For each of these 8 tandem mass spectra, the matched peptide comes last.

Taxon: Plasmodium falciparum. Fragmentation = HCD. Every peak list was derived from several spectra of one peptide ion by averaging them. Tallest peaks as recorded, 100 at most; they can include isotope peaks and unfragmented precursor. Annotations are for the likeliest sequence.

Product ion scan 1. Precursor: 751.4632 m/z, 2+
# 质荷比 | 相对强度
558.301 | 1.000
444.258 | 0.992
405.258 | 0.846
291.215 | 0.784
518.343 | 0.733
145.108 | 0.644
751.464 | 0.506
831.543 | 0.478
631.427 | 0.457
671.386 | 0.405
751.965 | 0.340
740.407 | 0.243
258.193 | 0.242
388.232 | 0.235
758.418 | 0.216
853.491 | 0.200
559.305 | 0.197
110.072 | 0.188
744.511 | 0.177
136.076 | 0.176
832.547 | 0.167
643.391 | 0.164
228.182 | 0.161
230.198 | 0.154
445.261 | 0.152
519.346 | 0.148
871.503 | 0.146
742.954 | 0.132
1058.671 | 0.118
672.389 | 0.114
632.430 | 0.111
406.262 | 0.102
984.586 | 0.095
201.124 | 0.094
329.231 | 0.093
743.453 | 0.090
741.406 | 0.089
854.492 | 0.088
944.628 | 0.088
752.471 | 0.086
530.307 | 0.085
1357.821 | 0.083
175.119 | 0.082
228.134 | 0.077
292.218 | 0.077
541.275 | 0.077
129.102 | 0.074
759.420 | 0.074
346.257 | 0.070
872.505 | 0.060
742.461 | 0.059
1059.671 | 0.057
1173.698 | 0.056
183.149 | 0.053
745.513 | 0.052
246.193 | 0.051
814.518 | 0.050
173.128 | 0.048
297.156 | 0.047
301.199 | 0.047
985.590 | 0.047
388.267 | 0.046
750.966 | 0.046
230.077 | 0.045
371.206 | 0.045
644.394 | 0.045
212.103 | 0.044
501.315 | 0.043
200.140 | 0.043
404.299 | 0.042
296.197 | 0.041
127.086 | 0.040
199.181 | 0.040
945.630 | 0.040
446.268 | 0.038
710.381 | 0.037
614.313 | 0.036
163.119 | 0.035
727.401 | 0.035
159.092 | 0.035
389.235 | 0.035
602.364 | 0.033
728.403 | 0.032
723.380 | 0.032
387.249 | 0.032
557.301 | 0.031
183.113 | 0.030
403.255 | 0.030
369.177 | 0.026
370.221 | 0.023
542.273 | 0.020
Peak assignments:
- tag ion, 145.108
- internal IS-CO, 173.128
- internal IS-H2O, 183.113
- internal NI-CO, 200.140
- internal IS, 201.124
- internal NI, 228.134
- internal DN, 230.077
- a1+, 230.198
- b1+, 258.193
- y1+, 291.215
- y1+ M+1, 292.218
- b2+, 329.231
- y2-H2O+, 387.249
- y2-NH3+, 388.232
- y2-NH3+ M+1, 389.235
- y2+, 405.258
- y2+ M+1, 406.262
- b3+, 444.258
- b3+ M+1, 445.261
- b3+ M+2, 446.268
- y3-NH3+, 501.315
- y3+, 518.343
- y3+ M+1, 519.346
- a4+, 530.307
- b4-NH3+, 541.275
- b4-NH3+ M+1, 542.273
- b4+, 558.301
- b4+ M+1, 559.305
- y4+, 631.427
- y4+ M+1, 632.430
- a5+, 643.391
- a5+ M+1, 644.394
- b5+, 671.386
- b5+ M+1, 672.389
- b6-H2O+, 740.407
- b6-H2O+ M+1, 741.406
- precursor-H2O++, 742.461
- precursor-NH3++, 742.954
- precursor-NH3++ M+1, 743.453
- y5+, 744.511
- y5+ M+1, 745.513
- precursor++, 751.464
- precursor++ M+1, 751.965
- precursor++ M+2, 752.471
- b6+, 758.418
- b6+ M+1, 759.420
- y6-NH3+, 814.518
- y6+, 831.543
- y6+ M+1, 832.547
- b7-H2O+, 853.491
- b7-H2O+ M+1, 854.492
- b7+, 871.503
- b7+ M+1, 872.505
- y7+, 944.628
- y7+ M+1, 945.630
- b8+, 984.586
- b8+ M+1, 985.590
- y8+, 1058.671
- y8+ M+1, 1059.671
- y9+, 1173.698
Proposed peptides:
* (+144.10)-LADNISLLLNK(+144.10) [firm]
Mods: an iTRAQ 4-plex tag on the N-terminus and an iTRAQ 4-plex tag on K11
Molecular formula: C62[13C]6H120N16[15N]2O19
Cleavages seen: 10 of 10
Residues the ladder does not order: none

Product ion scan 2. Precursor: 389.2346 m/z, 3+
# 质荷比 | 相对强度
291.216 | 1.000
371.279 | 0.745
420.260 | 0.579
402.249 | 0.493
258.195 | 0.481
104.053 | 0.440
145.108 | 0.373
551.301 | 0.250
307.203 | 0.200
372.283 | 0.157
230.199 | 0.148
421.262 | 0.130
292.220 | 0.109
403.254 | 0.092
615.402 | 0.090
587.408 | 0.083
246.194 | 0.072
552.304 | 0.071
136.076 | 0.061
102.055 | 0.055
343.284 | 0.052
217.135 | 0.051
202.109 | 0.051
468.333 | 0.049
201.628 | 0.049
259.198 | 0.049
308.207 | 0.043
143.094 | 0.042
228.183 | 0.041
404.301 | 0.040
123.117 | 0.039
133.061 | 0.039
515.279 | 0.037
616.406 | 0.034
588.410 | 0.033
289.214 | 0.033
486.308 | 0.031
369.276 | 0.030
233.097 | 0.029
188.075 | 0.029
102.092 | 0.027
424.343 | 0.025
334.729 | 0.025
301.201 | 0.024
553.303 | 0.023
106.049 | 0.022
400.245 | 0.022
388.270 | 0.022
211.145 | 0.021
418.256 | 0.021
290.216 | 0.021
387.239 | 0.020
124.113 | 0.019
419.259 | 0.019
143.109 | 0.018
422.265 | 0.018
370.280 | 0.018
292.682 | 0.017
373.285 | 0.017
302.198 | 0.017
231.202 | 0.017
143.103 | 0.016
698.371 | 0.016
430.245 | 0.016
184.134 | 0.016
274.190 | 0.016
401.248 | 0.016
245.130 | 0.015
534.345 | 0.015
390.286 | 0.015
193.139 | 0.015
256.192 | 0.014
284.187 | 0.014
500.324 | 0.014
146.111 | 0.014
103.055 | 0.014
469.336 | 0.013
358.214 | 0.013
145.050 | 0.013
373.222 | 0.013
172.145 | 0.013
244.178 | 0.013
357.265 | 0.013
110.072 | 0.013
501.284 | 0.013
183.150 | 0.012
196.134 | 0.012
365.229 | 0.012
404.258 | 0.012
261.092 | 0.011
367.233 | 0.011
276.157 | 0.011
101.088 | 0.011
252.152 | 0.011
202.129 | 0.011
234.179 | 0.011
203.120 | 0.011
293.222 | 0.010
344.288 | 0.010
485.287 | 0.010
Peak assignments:
- imm(E), 102.055
- imm(M), 104.053
- tag ion, 145.108
- tag ion M+1, 146.111
- internal LP-CO, 183.150
- y2-H2O++, 201.628
- y2-H2O++ M+1, 202.129
- internal LP, 211.145
- internal PF-CO, 217.135
- a1+, 230.199
- a1+ M+1, 231.202
- internal ME-CO, 233.097
- internal PF, 245.130
- b1+, 258.195
- b1+ M+1, 259.198
- internal ME, 261.092
- y1-NH3+, 274.190
- y3++, 276.157
- y1+, 291.216
- y1+ M+1, 292.220
- y1+ M+2, 293.222
- a2+, 343.284
- a2+ M+1, 344.288
- internal LPF, 358.214
- b2+, 371.279
- b2+ M+1, 372.283
- b2+ M+2, 373.285
- y2-H2O+, 402.249
- y2-H2O+ M+1, 403.254
- y2-H2O+ M+2, 404.258
- y2+, 420.260
- y2+ M+1, 421.262
- y2+ M+2, 422.265
- b3+, 468.333
- b3+ M+1, 469.336
- y3+, 551.301
- y3+ M+1, 552.304
- y3+ M+2, 553.303
- a4+, 587.408
- a4+ M+1, 588.410
- b4+, 615.402
- b4+ M+1, 616.406
- y4+, 698.371
Proposed peptides:
* (+144.10)-LLPFMEK(+144.10) [firm]
Mods: an iTRAQ 4-plex tag on the N-terminus and an iTRAQ 4-plex tag on K7
Molecular formula: C50[13C]6H92N10[15N]2O12S
Cleavages seen: 6 of 6
Residues the ladder does not order: none

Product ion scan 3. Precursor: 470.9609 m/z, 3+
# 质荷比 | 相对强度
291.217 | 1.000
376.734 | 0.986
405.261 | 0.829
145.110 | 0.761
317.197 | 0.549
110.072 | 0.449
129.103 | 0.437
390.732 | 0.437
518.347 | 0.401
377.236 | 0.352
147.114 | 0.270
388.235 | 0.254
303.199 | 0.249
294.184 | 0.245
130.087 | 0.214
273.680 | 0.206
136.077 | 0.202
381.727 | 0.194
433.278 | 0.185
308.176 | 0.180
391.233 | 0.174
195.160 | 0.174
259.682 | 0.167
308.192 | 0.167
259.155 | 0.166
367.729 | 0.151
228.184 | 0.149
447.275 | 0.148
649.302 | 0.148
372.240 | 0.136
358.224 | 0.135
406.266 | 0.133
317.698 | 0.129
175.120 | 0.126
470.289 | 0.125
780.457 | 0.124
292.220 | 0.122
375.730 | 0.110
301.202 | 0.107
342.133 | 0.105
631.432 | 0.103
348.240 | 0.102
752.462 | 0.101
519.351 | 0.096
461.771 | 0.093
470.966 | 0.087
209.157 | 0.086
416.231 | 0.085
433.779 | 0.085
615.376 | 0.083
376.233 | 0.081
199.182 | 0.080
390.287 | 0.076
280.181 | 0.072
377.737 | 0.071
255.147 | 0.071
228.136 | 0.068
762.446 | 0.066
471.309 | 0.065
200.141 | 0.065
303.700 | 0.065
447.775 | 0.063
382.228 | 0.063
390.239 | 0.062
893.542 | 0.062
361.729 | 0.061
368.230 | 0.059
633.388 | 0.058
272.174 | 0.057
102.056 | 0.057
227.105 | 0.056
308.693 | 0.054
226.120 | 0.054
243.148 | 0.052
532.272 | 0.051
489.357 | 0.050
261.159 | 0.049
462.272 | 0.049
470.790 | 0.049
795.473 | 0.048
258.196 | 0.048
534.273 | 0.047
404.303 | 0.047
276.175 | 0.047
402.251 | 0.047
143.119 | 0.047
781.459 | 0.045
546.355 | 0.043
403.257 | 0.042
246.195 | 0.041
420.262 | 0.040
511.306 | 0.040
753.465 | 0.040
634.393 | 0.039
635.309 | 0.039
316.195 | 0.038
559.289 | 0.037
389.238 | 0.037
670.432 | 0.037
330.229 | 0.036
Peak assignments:
- imm(E), 102.056
- tag ion, 145.110
- b1++, 209.157
- b2++, 273.680
- y1+, 291.217
- y1+ M+1, 292.220
- b3-H2O++, 308.192
- b3-H2O++ M+1, 308.693
- b3++, 317.197
- b3++ M+1, 317.698
- b4-H2O++, 381.727
- b4-H2O++ M+1, 382.228
- y2-NH3+, 388.235
- y2-NH3+ M+1, 389.238
- b4++, 390.732
- b4++ M+1, 391.233
- y2+, 405.261
- y2+ M+1, 406.266
- b5++, 447.275
- b5++ M+1, 447.775
- precursor+++, 470.966
- y3+, 518.347
- y3+ M+1, 519.351
- b2+, 546.355
- b3-H2O+, 615.376
- y4+, 631.432
- b3+, 633.388
- b3+ M+1, 634.393
- a4+, 752.462
- a4+ M+1, 753.465
- b4-H2O+, 762.446
- b4+, 780.457
- b4+ M+1, 781.459
- b5+, 893.542
Proposed peptides:
* (+144.10)-K(+144.10)ESFLINK(+144.10) [firm]
Mods: an iTRAQ 4-plex tag on the N-terminus, an iTRAQ 4-plex tag on K1 and an iTRAQ 4-plex tag on K8
Molecular formula: C57[13C]9H111N14[15N]3O16
Cleavages seen: 7 of 7
Residues the ladder does not order: none

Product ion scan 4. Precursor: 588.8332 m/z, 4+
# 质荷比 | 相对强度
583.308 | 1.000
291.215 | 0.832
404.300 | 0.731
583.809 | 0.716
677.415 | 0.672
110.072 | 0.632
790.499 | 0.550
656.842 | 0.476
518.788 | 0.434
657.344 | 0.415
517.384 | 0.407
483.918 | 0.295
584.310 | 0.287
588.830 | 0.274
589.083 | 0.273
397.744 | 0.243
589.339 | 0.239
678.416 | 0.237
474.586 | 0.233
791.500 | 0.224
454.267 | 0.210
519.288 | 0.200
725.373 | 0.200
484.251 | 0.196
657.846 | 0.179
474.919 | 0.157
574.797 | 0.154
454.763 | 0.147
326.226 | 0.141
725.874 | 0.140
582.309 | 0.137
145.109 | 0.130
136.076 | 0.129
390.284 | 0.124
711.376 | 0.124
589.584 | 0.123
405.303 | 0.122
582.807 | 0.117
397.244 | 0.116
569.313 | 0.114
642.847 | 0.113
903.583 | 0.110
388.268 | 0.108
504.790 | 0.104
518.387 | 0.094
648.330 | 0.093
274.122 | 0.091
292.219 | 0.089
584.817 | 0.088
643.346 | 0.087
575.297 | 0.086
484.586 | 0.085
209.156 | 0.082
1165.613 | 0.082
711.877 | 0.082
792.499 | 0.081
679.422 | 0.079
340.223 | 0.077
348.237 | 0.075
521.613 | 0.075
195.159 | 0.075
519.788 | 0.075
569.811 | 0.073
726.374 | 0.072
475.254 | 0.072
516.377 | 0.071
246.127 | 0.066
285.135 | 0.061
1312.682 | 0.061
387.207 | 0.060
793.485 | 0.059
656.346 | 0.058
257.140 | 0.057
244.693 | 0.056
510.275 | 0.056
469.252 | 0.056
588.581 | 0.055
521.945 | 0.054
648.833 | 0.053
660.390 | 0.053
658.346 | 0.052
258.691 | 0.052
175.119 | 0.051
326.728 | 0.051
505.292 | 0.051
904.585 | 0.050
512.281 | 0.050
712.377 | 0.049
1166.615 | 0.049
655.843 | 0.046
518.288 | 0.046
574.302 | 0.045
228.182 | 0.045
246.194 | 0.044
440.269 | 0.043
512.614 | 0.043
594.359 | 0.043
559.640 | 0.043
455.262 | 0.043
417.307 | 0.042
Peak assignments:
- imm(H), 110.072
- imm(Y), 136.076
- tag ion, 145.109
- b1++, 209.156
- internal LC(+57.02)-CO, 246.127
- internal FH-CO, 257.140
- b2++, 258.691
- internal LC(+57.02), 274.122
- internal FH, 285.135
- y1+, 291.215
- y1+ M+1, 292.219
- b3++, 340.223
- internal ILC(+57.02), 387.207
- b4++, 397.244
- y2+, 404.300
- y2+ M+1, 405.303
- b1+, 417.307
- b5++, 454.267
- b5++ M+1, 454.763
- b5++ M+2, 455.262
- b9+++, 483.918
- b9+++ M+1, 484.251
- b9+++ M+2, 484.586
- b6-NH3++, 510.275
- b2+, 516.377
- y3+, 517.384
- y3+ M+1, 518.387
- b6++, 518.788
- b6++ M+1, 519.288
- b6++ M+2, 519.788
- b10+++, 521.613
- b10+++ M+1, 521.945
- b7-H2O++, 574.302
- b7-NH3++, 574.797
- b7-NH3++ M+1, 575.297
- b7++, 583.308
- b7++ M+1, 583.809
- b7++ M+2, 584.310
- b7++ M+3, 584.817
- precursor++++, 588.830
- precursor++++ M+1, 589.083
- precursor++++ M+2, 589.339
- precursor++++ M+3, 589.584
- y8++, 594.359
- b8-NH3++, 648.330
- b8-NH3++ M+1, 648.833
- b8++, 656.842
- b8++ M+1, 657.344
- b8++ M+2, 657.846
- b8++ M+3, 658.346
- y4-NH3+, 660.390
- y4+, 677.415
- y4+ M+1, 678.416
- y4+ M+2, 679.422
- b9++, 725.373
- b9++ M+1, 725.874
- b9++ M+2, 726.374
- y5+, 790.499
- y5+ M+1, 791.500
- y5+ M+2, 792.499
- b4+, 793.485
- y6+, 903.583
- y6+ M+1, 904.585
- b7+, 1165.613
- b7+ M+1, 1166.615
- b8+, 1312.682
Proposed peptides:
* (+144.10)-K(+144.10)VYNNEEFHILC(+57.02)LLK(+144.10) [firm]
Mods: an iTRAQ 4-plex tag on the N-terminus, an iTRAQ 4-plex tag on K1, carbamidomethylation on C12 and an iTRAQ 4-plex tag on K15
Molecular formula: C100[13C]9H174N25[15N]3O27S
Cleavages seen: 14 of 14
Residues the ladder does not order: none

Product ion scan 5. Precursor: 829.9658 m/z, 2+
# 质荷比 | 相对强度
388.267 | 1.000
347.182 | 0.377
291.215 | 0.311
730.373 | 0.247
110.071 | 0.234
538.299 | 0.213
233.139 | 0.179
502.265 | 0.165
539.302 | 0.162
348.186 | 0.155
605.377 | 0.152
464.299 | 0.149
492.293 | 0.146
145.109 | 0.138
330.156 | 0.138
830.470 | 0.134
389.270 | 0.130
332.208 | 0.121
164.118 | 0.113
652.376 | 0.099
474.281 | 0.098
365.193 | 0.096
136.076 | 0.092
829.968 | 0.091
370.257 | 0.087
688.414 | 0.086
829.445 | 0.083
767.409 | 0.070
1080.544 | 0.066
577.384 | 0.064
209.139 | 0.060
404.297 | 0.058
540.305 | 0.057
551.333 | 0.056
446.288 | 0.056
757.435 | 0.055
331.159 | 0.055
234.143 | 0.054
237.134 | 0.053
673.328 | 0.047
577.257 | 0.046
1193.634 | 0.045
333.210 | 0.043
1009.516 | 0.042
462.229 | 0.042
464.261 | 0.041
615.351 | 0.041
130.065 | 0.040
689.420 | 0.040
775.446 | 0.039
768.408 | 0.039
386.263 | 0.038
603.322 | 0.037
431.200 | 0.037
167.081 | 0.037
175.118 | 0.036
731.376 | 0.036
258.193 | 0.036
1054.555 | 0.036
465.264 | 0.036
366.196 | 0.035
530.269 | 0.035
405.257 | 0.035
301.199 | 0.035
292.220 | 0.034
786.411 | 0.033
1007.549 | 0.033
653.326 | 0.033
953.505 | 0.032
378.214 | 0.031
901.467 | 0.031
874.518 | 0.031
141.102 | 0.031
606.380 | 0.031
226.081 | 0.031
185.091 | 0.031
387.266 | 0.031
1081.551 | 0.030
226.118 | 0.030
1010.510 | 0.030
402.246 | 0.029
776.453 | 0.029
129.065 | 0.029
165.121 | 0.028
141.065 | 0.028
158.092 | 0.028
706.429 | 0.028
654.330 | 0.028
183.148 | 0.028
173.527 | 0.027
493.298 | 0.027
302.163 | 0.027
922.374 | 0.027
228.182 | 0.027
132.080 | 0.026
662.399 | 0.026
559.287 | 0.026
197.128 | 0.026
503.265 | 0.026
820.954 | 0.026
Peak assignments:
- imm(Y), 136.076
- tag ion, 145.109
- b1+, 258.193
- y1+, 291.215
- y1+ M+1, 292.220
- internal SFL, 348.186
- y2-H2O+, 370.257
- y2+, 388.267
- y2+ M+1, 389.270
- a3+, 464.299
- b3-H2O+, 474.281
- b3+, 492.293
- b3+ M+1, 493.298
- y3+, 551.333
- a4+, 577.384
- b4+, 605.377
- b4+ M+1, 606.380
- y4+, 652.376
- b5-H2O+, 688.414
- b5-H2O+ M+1, 689.420
- b5+, 706.429
- y5+, 767.409
- y5+ M+1, 768.408
- b6-H2O+, 775.446
- b6-H2O+ M+1, 776.453
- precursor-H2O++, 820.954
- precursor++, 829.968
- precursor++ M+1, 830.470
- b7-H2O+, 874.518
- y7+, 953.505
- b8+, 1007.549
- y8+, 1054.555
Proposed peptides:
* (+144.10)-ISFLTSVDTYPK(+144.10) [firm]
Mods: an iTRAQ 4-plex tag on the N-terminus and an iTRAQ 4-plex tag on K12
Molecular formula: C72[13C]6H123N15[15N]2O22
Cleavages seen: 9 of 11
Residues the ladder does not order: S2-F3, S6-V7

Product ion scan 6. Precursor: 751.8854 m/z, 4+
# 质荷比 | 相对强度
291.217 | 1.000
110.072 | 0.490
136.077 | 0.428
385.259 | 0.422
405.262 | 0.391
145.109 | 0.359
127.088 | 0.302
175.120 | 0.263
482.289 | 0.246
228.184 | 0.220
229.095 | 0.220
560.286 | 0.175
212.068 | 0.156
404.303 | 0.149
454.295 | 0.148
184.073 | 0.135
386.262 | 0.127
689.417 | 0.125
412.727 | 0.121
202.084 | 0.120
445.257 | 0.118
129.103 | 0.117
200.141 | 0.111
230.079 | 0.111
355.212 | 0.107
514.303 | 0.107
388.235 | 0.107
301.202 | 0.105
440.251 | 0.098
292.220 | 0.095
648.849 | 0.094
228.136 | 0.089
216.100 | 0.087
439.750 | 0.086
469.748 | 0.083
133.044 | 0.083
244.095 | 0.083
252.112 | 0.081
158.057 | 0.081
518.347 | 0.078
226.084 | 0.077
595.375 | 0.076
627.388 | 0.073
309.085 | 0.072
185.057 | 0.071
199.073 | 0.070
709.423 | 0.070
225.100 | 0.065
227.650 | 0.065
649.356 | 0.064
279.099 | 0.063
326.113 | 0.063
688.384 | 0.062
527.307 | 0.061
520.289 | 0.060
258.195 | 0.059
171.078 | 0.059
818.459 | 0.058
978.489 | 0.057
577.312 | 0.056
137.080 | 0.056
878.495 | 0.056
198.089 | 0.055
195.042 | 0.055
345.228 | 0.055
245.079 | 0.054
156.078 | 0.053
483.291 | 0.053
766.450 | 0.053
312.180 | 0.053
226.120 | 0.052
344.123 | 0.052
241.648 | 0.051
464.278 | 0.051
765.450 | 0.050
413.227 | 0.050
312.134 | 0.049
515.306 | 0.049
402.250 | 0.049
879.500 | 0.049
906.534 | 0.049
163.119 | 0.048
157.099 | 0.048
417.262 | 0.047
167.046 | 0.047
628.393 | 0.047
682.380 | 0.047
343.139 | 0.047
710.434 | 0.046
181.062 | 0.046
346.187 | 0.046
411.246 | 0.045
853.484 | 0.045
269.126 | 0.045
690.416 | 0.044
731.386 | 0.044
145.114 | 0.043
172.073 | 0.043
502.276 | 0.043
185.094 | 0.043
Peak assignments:
- imm(H), 110.072
- tag ion, 145.109
- b3++, 241.648
- b1+, 258.195
- y1+, 291.217
- y1+ M+1, 292.220
- internal NNN, 343.139
- b2+, 345.228
- b5++, 355.212
- y2-NH3+, 388.235
- y2+, 405.262
- y5-NH3++, 445.257
- a3+, 454.295
- b3-H2O+, 464.278
- b3+, 482.289
- b3+ M+1, 483.291
- y3-H2O+, 502.276
- y3+, 520.289
- y6++, 527.307
- b4+, 595.375
- y8++, 648.849
- internal FNK(+144.10)D, 649.356
- b5+, 709.423
- b5+ M+1, 710.434
- y5+, 906.534
Proposed peptides:
* (+144.10)-LSHLNNNTTNNNNINEFNK(+144.10)DNK(+144.10) [firm]
Mods: an iTRAQ 4-plex tag on the N-terminus, an iTRAQ 4-plex tag on K19 and an iTRAQ 4-plex tag on K22
Molecular formula: C117[13C]9H202N39[15N]3O43
Cleavages seen: 11 of 21
Residues the ladder does not order: N6-I14, N15-E16, N18-K19

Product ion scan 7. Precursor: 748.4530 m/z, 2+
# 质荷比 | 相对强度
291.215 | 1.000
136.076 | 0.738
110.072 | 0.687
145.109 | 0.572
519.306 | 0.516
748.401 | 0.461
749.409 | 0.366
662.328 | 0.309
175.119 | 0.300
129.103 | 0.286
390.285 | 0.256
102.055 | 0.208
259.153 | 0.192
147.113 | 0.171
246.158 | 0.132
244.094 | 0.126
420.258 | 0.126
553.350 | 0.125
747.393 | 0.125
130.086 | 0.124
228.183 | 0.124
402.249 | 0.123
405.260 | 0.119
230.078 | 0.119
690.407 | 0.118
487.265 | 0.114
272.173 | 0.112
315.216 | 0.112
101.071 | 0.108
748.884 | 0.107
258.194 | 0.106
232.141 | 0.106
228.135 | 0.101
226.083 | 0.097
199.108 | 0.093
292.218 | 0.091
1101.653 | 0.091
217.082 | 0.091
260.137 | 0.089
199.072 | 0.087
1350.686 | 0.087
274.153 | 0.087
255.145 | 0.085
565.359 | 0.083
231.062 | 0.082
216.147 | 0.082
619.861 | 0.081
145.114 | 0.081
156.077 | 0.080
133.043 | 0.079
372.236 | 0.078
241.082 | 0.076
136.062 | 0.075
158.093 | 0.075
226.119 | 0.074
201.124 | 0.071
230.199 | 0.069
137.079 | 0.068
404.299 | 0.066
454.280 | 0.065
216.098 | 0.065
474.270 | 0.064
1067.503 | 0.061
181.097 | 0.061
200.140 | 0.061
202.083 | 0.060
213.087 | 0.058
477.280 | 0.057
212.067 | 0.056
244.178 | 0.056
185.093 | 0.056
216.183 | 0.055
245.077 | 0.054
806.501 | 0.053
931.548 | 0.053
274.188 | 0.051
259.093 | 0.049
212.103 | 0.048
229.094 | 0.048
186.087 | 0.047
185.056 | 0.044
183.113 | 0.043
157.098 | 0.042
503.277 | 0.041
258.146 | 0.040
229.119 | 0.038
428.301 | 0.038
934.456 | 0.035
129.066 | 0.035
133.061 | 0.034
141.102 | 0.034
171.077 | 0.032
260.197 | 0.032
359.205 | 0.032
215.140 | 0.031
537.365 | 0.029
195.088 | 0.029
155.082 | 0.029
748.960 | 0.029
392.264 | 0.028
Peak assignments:
- imm(Q), 101.071
- imm(H), 110.072
- imm(Y), 136.076
- imm(Y) M+1, 137.079
- tag ion, 145.109
- a1+, 230.199
- b1+, 258.194
- y1-NH3+, 274.188
- y1+, 291.215
- y1+ M+1, 292.218
- y2+, 390.285
- a4+, 537.365
- y3+, 553.350
- b4+, 565.359
- y9++, 619.861
- y4+, 690.407
- b6+, 806.501
- y6+, 931.548
- y8+, 1101.653
Proposed peptides:
* (+144.10)-LHGLLQHYVK(+144.10) [firm]
Mods: an iTRAQ 4-plex tag on the N-terminus and an iTRAQ 4-plex tag on K10
Molecular formula: C65[13C]6H114N18[15N]2O15
Cleavages seen: 7 of 9
Residues the ladder does not order: G3-L4, L5-Q6

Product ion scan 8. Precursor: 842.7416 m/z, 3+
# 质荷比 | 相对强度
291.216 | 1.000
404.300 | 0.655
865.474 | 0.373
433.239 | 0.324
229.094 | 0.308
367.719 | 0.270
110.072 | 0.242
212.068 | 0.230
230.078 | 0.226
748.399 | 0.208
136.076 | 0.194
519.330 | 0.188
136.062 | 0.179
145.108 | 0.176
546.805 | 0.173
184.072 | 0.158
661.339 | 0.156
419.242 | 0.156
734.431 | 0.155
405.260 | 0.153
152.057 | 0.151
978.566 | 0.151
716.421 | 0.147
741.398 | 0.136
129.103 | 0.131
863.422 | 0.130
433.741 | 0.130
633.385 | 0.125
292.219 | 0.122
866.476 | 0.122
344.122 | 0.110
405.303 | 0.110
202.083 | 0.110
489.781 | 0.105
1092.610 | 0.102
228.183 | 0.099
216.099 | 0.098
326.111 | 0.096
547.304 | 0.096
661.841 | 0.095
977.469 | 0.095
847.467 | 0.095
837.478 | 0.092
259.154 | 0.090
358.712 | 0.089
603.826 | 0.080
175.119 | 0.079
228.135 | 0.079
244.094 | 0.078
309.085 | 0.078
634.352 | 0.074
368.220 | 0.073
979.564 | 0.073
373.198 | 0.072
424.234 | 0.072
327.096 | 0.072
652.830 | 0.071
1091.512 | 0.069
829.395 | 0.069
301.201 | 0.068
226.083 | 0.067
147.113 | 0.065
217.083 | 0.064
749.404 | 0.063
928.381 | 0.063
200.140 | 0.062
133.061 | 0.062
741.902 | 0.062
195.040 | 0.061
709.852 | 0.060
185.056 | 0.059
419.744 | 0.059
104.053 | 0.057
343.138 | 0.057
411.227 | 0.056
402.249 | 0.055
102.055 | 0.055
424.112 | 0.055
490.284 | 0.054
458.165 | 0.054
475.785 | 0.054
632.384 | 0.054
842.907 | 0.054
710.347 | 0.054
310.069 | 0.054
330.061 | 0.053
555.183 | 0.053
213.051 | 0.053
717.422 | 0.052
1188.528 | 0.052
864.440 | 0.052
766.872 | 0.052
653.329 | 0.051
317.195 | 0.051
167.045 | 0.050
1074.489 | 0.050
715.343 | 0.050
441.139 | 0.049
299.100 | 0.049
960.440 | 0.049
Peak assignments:
- imm(E), 102.055
- imm(M), 104.053
- tag ion, 145.108
- internal IN-CO, 200.140
- internal ND-CO, 202.083
- internal SE, 217.083
- internal IN, 228.135
- internal NN, 229.094
- internal ND, 230.078
- y1+, 291.216
- y1+ M+1, 292.219
- b3++, 317.195
- internal NNN, 343.138
- internal NND, 344.122
- b4-H2O++, 358.712
- b4++, 367.719
- b4++ M+1, 368.220
- y2+, 404.300
- y2+ M+1, 405.303
- b5-H2O++, 424.234
- b5++, 433.239
- b5++ M+1, 433.741
- internal NNDN, 458.165
- b6++, 489.781
- b6++ M+1, 490.284
- y3+, 519.330
- b7++, 546.805
- b7++ M+1, 547.304
- b8++, 603.826
- b3+, 633.385
- y4+, 634.352
- b9-NH3++, 652.830
- b9-NH3++ M+1, 653.329
- b9++, 661.339
- b9++ M+1, 661.841
- b10-NH3++, 709.852
- b10-NH3++ M+1, 710.347
- b4-H2O+, 716.421
- b4-H2O+ M+1, 717.422
- b4+, 734.431
- y5+, 748.399
- y5+ M+1, 749.404
- b11-NH3++, 766.872
- a5+, 837.478
- b5-H2O+, 847.467
- y6+, 863.422
- y6+ M+1, 864.440
- b5+, 865.474
- b5+ M+1, 866.476
- y7-NH3+, 960.440
- y7+, 977.469
- b6+, 978.566
- b6+ M+1, 979.564
- y8-NH3+, 1074.489
- y8+, 1091.512
- b7+, 1092.610
- y9-NH3+, 1188.528
Proposed peptides:
* (+144.10)-K(+144.10)SETMINNDNNNDNDDIK(+144.10) [firm]
Mods: an iTRAQ 4-plex tag on the N-terminus, an iTRAQ 4-plex tag on K1 and an iTRAQ 4-plex tag on K18
Molecular formula: C93[13C]9H168N29[15N]3O40S
Cleavages seen: 15 of 17
Residues the ladder does not order: K1-E3